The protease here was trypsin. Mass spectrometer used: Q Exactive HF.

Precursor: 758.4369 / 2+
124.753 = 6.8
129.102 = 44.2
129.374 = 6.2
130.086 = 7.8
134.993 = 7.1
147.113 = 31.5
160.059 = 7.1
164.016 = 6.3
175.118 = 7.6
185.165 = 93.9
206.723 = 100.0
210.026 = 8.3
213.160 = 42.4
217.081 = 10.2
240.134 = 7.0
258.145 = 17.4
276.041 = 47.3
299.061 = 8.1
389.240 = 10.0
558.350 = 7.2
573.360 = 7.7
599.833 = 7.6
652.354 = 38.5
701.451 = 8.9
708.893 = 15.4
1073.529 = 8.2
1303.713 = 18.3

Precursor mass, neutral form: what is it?
M = (m/z − 1.00728) × 2 = 1514.859 Da.

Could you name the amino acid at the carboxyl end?
Lysine (K).

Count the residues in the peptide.
Peptide length = 13 residues.

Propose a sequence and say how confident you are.
VLSEEEKKALLEK, 99%

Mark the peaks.
185.165  a2
129.102  y1-H2O
213.160  b2
652.354  y11(2+)
147.113  y1
1303.713  y11
258.145  y2-H2O
708.893  y12(2+)
217.081  internal-SE
389.240  y3
701.451  y6
130.086  y1-NH3
573.360  y5
599.833  y10-H2O(2+)

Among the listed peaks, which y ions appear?
y1, y3, y5, y6, y11 and y12.

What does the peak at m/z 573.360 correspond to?
m/z 573.360: y5, the last 5 residues (ALLEK), charge 1+.

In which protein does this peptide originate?
DNA-directed RNA polymerase subunit Rpo5 (rpo5, Q8U0M2), residues 20 to 32.